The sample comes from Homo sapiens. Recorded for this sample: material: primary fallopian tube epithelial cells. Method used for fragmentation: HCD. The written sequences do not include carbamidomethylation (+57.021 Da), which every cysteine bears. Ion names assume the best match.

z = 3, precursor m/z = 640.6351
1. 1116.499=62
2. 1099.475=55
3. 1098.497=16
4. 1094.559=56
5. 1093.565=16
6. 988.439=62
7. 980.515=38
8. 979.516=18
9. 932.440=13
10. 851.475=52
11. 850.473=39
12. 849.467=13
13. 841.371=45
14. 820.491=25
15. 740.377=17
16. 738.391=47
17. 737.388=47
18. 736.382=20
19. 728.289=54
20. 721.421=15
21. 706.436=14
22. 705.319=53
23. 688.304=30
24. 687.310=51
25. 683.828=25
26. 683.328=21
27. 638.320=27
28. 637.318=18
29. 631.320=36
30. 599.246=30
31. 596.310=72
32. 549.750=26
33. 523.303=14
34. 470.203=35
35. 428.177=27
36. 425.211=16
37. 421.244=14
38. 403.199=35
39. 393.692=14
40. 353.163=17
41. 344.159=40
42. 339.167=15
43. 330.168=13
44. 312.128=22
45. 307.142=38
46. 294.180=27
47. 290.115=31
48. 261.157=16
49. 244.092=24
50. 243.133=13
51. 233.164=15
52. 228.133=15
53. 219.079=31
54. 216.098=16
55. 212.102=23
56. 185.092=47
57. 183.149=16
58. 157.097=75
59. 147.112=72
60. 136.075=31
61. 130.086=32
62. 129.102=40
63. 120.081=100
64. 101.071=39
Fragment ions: y1 (147.112) | y2 (307.142) | y3 (470.203) | y4 (599.246) | y5 (728.289) | y6 (841.371) | y7 (988.439) | y8 (1116.499) | b2 (219.079) | b3 (290.115) | b4 (403.199) | b7 (705.319) | b9 (932.440) | y1-H2O (129.102) | y1-NH3 (130.086) | y8-NH3 (1099.475) | y8-H2O 2+ (549.750) | b7-H2O (687.310) | NT internal (216.098) | VQ internal (228.133) | FL-CO internal (233.164) | LE internal (243.133) | FL internal (261.157) | immonium Q (101.071) | immonium F (120.081) | immonium Y (136.075)
Best match: M(ox)AAISNTVQFLEEYCK 0.99
Molecular formula: C83H130N20O28S2
Precursor error: +1.6 ppm
Intensity explained: 49%
Bonds covered: 12 of 15
Measured neutral mass: 1918.883 Da